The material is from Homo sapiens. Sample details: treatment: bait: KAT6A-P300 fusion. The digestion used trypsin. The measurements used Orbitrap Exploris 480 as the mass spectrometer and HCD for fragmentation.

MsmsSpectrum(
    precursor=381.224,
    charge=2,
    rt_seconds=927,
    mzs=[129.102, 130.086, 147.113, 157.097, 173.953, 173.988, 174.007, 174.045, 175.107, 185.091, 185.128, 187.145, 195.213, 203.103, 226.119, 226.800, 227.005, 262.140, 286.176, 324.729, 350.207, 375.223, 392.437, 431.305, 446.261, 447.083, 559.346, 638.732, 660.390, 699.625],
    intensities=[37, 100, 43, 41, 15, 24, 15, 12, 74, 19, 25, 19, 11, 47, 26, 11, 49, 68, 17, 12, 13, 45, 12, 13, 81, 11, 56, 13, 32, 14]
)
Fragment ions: 147.113 = y1 +K; 262.140 = y2 +D; 375.223 = y3 +L; 446.261 = y4 +A; 559.346 = y5 +L; 660.390 = y6 +T; 203.103 = b2 +TT; 129.102 = y1-H2O; 130.086 = y1-NH3; 185.091 = b2-H2O; 175.107 = a2; 185.128 = int. LA; 286.176 = int. TLA
Match: TTLALDK
Confidence: 99%
Modifications: none
Formula: C33H60N8O12
Theoretical neutral mass: 760.4331 Da
Matched intensity: 67%
Bonds covered: 6 of 6
Species: Homo sapiens
Measured neutral mass: 760.433 Da